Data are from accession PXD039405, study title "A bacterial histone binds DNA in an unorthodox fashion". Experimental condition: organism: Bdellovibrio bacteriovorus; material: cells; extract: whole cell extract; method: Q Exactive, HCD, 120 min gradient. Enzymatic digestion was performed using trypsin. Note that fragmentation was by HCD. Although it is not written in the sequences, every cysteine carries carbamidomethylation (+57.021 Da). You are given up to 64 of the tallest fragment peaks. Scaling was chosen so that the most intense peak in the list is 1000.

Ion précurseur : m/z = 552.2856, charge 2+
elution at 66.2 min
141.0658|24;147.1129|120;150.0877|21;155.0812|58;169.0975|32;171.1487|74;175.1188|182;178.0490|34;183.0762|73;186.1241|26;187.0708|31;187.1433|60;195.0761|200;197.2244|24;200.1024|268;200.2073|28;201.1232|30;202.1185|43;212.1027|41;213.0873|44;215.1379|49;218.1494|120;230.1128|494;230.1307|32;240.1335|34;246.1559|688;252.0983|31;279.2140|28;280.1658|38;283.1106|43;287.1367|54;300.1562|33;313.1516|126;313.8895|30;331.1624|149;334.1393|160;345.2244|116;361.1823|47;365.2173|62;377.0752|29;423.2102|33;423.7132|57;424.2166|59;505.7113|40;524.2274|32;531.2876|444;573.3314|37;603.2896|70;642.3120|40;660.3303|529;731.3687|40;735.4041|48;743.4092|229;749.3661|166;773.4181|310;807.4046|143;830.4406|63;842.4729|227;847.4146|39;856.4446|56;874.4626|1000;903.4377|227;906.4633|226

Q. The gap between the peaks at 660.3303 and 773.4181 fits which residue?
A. It works out to 113.0878, which fits leucine or isoleucine (L/I) (residue mass 113.0841).

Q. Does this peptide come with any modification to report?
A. No reportable modification.

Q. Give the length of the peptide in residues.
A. 10 residues long.

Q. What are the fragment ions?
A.
* 175.1188 = y1 +R
* 246.1559 = y2 +A
* 361.1823 = y3 +D
* 531.2876 = y5 +GL
* 660.3303 = y6 +E
* 773.4181 = y7 +L
* 874.4626 = y8 +T
* 230.1128 = b2 +TQ
* 331.1624 = b3 +T
* 856.4446 = y8-H2O
* 212.1027 = b2-H2O
* 213.0873 = b2-NH3
* 313.1516 = b3-H2O
* 202.1185 = a2
* 187.0708 = int. EG
* 187.1433 = int. TL-CO
* 215.1379 = int. TL
* 300.1562 = int. LEG

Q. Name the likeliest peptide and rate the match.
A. TQTLEGLDAR
How sure: good
Not ruled out: none in contention

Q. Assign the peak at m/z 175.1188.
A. The annotation at m/z 175.1188 is y1, which stands for the last residue (R), charge 1+.

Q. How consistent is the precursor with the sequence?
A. Theoretical m/z 552.2882; mass error -4.7 ppm.

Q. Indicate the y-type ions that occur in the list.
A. y1, y2, y3, y5, y6, y7 and y8.

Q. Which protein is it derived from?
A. Siderophore biosynthesis protein IucC (B9G79_10995, A0A1Z3N9B7, Bdellovibrio bacteriovorus), residues 183 to 192.